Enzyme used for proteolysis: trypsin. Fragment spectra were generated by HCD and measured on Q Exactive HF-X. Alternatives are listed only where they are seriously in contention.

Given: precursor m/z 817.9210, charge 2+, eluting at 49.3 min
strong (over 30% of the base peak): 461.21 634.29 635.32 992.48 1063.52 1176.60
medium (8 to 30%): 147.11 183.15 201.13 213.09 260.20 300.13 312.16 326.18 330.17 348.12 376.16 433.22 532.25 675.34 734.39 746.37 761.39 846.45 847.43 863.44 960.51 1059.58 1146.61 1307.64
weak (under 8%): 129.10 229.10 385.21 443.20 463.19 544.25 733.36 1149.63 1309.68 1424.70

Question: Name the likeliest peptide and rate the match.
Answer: LPDYSVITADNADIK 0.90

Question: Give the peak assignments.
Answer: b9 960.51 | y8 847.43 | b6 675.34 | y1 147.11 | y11 1146.61 | y2 260.20 | internal PDY 376.16 | b3 326.18 | y14²⁺ 761.39 | y10 1059.58 | y7 746.37 | a2 183.15 | y1-H2O 129.10 | internal PDYS 463.19 | y12 1309.68 | y13 1424.70

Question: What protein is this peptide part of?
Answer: SPFH domain-containing protein (KIJ07_06450, A0ABS7V524, Leuconostoc gelidum), residues 51 to 65 (other genes whose proteins hold it: 1).

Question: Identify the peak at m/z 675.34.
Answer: You are looking at b6 at m/z 675.34, which corresponds to the first 6 residues (LPDYSV), charge 1+.

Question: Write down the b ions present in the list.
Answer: b3, b6 and b9.

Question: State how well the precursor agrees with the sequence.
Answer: Compared with the calculated m/z (817.9172), the error amounts to +4.6 ppm.